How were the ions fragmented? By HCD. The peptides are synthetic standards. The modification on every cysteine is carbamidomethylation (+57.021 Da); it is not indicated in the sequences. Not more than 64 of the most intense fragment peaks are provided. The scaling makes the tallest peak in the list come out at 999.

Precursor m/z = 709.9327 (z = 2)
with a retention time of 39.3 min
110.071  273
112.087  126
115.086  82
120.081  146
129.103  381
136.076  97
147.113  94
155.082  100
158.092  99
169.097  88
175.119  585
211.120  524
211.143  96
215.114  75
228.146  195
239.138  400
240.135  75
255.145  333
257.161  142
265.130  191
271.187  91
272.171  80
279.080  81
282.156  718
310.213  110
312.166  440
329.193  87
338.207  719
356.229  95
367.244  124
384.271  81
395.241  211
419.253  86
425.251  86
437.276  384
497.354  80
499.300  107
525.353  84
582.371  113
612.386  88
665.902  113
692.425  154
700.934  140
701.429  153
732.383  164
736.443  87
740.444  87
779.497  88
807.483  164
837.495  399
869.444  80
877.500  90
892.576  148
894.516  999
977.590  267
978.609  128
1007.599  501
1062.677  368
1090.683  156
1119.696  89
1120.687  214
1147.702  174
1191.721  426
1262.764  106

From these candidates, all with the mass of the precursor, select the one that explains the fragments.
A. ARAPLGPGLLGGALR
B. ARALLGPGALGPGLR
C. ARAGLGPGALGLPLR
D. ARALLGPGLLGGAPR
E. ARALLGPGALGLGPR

Candidate E. A count of matched b and y ions gives 4 for A, 16 for B, 4 for C, 14 for D and 20 for E.

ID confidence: 0.99
Ion assignments:
112.087 imm(R-NH3)
155.082 GP internal
158.092 y1-NH3
175.119 y1
211.120 b2-NH3
228.146 b2
255.145 y2-NH3
271.187 a3
272.171 y2
282.156 b3-NH3
312.166 y3-NH3
329.193 y3
395.241 b4-NH3
419.253 y9(2+)
425.251 y4-NH3
497.354 a5
499.300 y5
525.353 b5
582.371 b6
612.386 y6
665.902 y14-NH3(2+)
700.934 prec-H2O(2+)
701.429 prec-NH3(2+)
736.443 b8
740.444 y8
807.483 b9
837.495 y9
877.500 y10-NH3
894.516 y10
977.590 b11
1007.599 y11
1062.677 a12
1090.683 b12
1119.696 a13
1120.687 y12
1147.702 b13
1191.721 y13